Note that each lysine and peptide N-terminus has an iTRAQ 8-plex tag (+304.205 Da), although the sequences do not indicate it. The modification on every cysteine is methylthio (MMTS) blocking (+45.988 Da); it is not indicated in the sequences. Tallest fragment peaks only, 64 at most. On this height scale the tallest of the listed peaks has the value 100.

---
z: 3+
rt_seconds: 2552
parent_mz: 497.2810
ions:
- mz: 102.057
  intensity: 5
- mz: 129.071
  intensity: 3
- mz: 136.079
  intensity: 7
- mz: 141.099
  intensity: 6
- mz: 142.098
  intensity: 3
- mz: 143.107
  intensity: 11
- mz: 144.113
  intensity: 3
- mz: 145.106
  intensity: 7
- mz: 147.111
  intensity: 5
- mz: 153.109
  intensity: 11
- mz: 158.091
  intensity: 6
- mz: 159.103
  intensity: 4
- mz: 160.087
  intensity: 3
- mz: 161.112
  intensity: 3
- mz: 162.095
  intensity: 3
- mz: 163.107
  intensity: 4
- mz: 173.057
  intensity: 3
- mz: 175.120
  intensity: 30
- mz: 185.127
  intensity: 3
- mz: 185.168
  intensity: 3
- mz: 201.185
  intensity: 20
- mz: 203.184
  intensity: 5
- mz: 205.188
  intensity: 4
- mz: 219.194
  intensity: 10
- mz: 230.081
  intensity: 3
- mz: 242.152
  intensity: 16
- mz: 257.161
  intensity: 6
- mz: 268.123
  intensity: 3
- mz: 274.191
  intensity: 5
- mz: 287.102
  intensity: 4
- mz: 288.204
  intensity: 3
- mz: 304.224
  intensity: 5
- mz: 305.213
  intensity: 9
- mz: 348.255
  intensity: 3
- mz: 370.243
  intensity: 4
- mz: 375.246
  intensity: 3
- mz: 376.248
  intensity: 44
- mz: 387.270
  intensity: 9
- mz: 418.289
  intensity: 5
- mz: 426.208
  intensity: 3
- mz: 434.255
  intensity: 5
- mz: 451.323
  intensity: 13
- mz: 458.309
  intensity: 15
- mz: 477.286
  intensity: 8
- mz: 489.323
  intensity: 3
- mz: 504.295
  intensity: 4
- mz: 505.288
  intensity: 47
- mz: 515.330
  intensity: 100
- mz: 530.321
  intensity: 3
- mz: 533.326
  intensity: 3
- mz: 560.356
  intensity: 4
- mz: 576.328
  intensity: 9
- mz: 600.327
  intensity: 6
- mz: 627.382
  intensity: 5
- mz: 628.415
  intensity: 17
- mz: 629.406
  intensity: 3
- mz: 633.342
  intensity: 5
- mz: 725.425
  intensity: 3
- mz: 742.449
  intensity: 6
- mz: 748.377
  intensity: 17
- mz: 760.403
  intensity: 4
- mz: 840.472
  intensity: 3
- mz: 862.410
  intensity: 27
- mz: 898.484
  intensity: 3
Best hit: AEAGDNLGALVR
Probability: 99%
Modifications: only the fixed ones
Calculated monoisotopic mass: 1488.8203 Da
Error: +0.6 ppm
Matched intensity: 62%
Bonds covered: 11 of 11
Organism: Homo sapiens
Peaks accounted for: y5 515.330 | b2 505.288 | b1 376.248 | y1 175.120 | b6 862.410 | y6 628.415 | b5 748.377 | y4 458.309 | y3 387.270 | tag ion 305.213 | b3 576.328 | y7 742.449 | y1-NH3 158.091 | y2-NH3 257.161 | y2 274.191 | b4 633.342 | y3-NH3 370.243 | a1 348.255 | y7-NH3 725.425 | y8-NH3 840.472 | int. AL 185.127

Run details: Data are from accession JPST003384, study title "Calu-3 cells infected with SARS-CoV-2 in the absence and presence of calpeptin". Sampled organism(s): Homo sapiens. The sample: strain: Calu-3; material: cells. Proteolytic enzyme: trypsin. Instrument for these spectra: TripleTOF 5600.